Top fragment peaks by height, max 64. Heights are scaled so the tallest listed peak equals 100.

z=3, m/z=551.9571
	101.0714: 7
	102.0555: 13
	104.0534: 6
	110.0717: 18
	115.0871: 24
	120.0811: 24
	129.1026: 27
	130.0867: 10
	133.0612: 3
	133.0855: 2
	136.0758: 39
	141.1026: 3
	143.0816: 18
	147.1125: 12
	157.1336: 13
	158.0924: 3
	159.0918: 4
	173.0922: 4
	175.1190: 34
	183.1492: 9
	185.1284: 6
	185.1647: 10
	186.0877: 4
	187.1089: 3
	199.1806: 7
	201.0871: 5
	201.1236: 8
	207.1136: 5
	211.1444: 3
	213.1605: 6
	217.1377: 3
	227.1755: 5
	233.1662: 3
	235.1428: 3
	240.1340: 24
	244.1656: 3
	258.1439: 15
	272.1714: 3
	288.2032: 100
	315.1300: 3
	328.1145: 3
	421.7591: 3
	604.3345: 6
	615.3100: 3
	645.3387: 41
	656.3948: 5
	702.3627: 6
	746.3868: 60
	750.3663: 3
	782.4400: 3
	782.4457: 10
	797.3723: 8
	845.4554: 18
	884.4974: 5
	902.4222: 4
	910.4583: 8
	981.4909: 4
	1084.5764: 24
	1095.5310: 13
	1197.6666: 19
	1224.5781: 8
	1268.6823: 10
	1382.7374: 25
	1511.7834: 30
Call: AAENALAELRPDDIR (prob. 99%)
Calculated mass: 1652.8482 Da; Explained intensity: 38%; Bonds covered: 8 of 14; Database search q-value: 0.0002; Species: Trypanosoma brucei; Precursor neutral mass: 1652.849 Da
Annotation: 288.2032 [y2] | 175.1190 [y1] | 1511.7834 [y13] | 1382.7374 [y12] | 115.0871 [a2] | 1084.5764 [y9] | 1197.6666 [y10] | 143.0816 [b2] | 102.0555 [E immonium] | 884.4974 [y7] | 158.0924 [y1-NH3] | 615.3100 [y5] | 315.1300 [int. AEN] | 328.1145 [int. PDD]

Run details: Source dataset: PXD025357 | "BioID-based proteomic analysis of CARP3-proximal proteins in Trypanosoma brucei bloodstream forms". Organism(s): Trypanosoma brucei. Conditions of this sample: material: cells; time: bloodstream form. Digestion of the proteins employed trypsin. Measurements were performed with Q Exactive as the instrument. Note that fragments of known charge are reported as if singly charged.